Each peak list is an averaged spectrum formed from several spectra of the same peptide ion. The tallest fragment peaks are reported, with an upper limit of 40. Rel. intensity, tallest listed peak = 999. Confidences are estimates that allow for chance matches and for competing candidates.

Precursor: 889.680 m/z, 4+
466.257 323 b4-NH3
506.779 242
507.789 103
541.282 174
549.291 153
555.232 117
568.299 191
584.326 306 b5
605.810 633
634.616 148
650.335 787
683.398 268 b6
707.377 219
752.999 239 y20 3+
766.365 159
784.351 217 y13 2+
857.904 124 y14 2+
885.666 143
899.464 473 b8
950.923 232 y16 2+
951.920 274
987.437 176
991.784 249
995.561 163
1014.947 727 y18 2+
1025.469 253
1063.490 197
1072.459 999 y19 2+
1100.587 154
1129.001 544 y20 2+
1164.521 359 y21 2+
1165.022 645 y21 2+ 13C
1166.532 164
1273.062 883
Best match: QIQLTVDTISEAIDGAEGFQNTHQPQHYESAK (0.90)
Modifications: none
Molecular formula: C153H235N43O55
Order not shown by the fragments: Q1-T5, D7-T8, I9-E11, G15-A16, E17-G18, Q20-K32

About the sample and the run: Sampled organism(s): Zea mays. These are CID spectra.